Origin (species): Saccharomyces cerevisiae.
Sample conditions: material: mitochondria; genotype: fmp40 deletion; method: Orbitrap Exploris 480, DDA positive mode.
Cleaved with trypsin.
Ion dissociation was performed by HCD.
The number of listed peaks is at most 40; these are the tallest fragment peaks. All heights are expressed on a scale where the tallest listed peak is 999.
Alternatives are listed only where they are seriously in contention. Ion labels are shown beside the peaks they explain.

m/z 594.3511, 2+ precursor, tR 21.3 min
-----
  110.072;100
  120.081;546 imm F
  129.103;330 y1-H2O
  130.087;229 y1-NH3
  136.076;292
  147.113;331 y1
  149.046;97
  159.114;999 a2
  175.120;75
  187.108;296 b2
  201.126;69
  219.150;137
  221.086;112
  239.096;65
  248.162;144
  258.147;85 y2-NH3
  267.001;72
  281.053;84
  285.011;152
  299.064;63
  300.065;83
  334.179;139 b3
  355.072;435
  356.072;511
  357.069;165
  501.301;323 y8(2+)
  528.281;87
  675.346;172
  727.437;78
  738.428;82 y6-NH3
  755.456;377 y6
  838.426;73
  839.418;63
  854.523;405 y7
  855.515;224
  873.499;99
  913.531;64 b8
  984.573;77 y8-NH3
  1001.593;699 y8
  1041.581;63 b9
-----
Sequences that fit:
1. SVFVNRPLQK, 0.99
Elemental formula: C54H90N16O14; Theoretical neutral mass: 1186.6822 Da; Mass error: +4.5 ppm; Explained intensity: 59%; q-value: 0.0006; From protein: Alpha-ketoglutarate dehydrogenase subunit 4, mitochondrial (YMR31, P19955); Position in protein: 82-91; Protein's organism: Saccharomyces cerevisiae